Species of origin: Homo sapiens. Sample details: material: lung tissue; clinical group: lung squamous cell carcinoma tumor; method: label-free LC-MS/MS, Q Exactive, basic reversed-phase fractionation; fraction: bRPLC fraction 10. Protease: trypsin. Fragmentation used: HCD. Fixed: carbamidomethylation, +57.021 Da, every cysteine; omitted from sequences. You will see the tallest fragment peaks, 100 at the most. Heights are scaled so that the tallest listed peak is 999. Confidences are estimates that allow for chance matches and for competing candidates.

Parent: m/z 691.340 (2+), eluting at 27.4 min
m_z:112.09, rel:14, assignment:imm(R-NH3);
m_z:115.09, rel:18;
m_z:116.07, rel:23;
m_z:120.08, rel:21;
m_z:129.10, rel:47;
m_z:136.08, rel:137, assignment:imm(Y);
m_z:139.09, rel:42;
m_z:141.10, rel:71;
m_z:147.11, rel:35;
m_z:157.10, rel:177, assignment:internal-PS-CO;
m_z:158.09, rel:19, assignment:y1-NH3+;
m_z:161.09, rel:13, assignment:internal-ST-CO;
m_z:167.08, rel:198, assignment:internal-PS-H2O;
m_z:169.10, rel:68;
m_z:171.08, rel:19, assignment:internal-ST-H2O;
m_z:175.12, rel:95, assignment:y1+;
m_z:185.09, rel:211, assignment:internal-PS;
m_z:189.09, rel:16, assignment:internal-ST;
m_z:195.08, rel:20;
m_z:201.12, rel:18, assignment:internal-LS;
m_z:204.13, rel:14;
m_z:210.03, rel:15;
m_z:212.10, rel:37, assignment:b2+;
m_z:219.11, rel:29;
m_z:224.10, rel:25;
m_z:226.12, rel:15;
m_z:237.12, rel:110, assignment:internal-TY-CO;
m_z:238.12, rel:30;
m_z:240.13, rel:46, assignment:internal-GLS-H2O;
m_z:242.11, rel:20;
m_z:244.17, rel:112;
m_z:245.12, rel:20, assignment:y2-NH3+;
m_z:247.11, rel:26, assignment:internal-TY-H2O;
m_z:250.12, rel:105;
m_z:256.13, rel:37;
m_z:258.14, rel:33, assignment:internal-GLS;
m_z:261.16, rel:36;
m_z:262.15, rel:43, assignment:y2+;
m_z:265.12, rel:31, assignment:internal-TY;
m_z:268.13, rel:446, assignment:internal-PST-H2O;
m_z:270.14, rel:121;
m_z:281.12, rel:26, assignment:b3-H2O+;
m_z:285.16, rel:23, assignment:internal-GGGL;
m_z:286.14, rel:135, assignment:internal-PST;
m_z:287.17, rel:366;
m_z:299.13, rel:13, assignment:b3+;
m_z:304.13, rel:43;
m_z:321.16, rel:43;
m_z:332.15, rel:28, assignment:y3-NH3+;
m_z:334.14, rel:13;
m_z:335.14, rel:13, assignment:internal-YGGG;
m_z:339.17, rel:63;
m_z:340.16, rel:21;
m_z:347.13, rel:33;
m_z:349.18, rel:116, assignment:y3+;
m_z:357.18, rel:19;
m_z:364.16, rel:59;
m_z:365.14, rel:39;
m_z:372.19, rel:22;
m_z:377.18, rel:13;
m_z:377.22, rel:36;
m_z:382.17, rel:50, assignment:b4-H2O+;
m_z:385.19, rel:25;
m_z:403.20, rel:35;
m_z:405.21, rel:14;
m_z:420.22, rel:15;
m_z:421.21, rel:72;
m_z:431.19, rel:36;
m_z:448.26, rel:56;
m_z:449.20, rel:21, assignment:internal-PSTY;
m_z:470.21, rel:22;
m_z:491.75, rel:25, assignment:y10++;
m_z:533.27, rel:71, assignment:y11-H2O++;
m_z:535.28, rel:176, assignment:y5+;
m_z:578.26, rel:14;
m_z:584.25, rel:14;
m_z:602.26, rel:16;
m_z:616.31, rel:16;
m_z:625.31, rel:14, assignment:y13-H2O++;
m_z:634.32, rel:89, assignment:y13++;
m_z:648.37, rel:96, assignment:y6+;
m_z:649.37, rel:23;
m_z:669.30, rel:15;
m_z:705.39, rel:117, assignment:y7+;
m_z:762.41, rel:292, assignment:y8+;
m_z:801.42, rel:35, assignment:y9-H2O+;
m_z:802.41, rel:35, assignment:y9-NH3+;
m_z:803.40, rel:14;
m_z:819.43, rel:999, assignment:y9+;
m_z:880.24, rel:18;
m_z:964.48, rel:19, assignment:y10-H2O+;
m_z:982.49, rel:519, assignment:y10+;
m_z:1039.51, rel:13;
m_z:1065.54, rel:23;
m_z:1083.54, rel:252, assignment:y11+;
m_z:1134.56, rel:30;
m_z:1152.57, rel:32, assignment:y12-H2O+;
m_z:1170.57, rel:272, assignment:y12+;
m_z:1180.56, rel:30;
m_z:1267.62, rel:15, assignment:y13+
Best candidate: (carb)-APSTYGGGLSVSSR (secure)
Mods: carbamylation on the N-terminus
Explained intensity: 70%
Protein match: Keratin, type I cytoskeletal 16 (KRT16, P08779)
Taxon: Homo sapiens
Order taken from the database: S10-V11